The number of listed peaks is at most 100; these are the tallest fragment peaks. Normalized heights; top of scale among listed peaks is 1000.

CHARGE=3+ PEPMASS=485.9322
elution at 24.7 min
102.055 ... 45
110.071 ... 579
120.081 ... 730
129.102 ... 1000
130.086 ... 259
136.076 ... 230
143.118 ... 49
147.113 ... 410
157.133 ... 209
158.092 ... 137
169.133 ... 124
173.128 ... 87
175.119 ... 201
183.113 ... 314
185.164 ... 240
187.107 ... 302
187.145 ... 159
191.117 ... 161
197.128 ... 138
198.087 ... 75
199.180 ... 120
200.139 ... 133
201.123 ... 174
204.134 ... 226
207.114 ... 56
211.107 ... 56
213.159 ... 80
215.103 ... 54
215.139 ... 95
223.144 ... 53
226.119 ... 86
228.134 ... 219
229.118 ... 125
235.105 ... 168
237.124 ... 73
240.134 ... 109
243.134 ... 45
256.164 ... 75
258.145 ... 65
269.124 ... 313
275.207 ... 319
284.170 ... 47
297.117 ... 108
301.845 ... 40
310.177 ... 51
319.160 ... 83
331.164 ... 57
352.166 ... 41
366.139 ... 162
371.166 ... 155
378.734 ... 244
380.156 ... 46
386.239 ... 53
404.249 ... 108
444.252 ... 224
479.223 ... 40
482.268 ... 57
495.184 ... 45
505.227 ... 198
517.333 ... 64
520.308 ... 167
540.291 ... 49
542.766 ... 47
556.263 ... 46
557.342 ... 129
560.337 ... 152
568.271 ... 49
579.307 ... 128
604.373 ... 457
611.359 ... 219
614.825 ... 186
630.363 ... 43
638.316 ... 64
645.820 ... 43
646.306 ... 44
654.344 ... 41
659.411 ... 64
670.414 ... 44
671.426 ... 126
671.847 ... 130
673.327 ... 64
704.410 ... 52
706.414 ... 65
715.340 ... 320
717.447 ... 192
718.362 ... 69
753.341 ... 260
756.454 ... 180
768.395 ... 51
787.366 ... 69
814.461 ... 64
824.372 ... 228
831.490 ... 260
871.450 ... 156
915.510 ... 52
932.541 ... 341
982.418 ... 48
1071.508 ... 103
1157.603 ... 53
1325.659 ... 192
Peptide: LNAD[-18.0106]GATNLSLEKK (fairly confident)
Elemental formula: C62H106N18O22
Theoretical neutral mass: 1454.7729 Da
Mass error: +1.3 ppm
Bond coverage: 11 of 13
Protein: Transaldolase (SMACR_05032, A0A8S9A325)
Species: Sordaria macrospora
Order taken from the database: D4-A6
Peaks accounted for: 147.11: y1, 275.21: y2, 404.25: y3, 517.33: y4, 604.37: y5, 717.45: y6, 831.49: y7, 932.54: y8, 1157.60: y11, 579.31: y11++, 614.83: y12++, 671.85: y13++, 228.13: b2, 129.10: y1-H2O, 130.09: y1-NH3, 386.24: y3-H2O, 814.46: y7-NH3, 915.51: y8-NH3, 1325.66: y13-NH3, 211.11: b2-NH3, 200.14: a2, 297.12: internal-AD[-18.0106]GA, 102.06: imm E

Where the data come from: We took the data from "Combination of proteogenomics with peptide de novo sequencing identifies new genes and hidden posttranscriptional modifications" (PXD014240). Species sampled: Sordaria macrospora. Experimental condition: strain: R19027 (wild type); genotype: wild type; genome: PRJNA391581; material: mycelium; time: 7 days; medium: BMM liquid medium; method: trypsin digestion, pH 8. Digest: trypsin.